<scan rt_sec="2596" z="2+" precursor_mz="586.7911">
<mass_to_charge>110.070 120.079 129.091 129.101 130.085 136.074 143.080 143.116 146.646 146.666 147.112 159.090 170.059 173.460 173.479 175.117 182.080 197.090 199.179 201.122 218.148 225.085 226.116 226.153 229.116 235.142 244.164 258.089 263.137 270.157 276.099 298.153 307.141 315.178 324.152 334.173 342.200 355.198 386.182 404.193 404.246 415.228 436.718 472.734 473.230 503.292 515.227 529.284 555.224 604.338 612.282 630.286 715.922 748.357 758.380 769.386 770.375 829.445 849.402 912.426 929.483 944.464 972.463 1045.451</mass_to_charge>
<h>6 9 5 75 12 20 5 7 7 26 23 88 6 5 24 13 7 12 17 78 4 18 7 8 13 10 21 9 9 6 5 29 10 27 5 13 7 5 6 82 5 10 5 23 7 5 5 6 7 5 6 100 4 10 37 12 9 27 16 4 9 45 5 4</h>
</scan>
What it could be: {"DIWKPEPC(+57.02)K": "99%"}
PTMs: carbamidomethylation on C8 | Formula: C53H81N13O15S | Monoisotopic mass: 1171.5696 Da | Mass error: -1.6 ppm | Share of listed intensity explained: 62% | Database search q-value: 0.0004 | Observed mass: 1171.568 Da | Order taken from the database: D1-I2, P5-E6
Identified fragments: y1-H2O = 129.101, y1-NH3 = 130.085, y1 = 147.112, imm(W) = 159.090, a2 = 201.122, internal KP = 226.153, b2 = 229.116, internal PC(+57.02) = 258.089, y2 = 307.141, internal WK = 315.178, internal PEP = 324.152, y3-H2O = 386.182, y3 = 404.193, y7++ = 472.734, y4-H2O = 515.227, y5-H2O = 612.282, y5 = 630.286, y6 = 758.380, b6 = 769.386, b7-NH3 = 849.402, y7 = 944.464

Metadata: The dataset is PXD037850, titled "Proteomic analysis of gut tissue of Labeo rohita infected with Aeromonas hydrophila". The analysed material came from Labeo rohita. Sample details: material: intestine tissue; treatment: vehicle (PBS injection); time: 48 hours post infection. Digestion was done with trypsin. These are HCD spectra acquired on Orbitrap Fusion.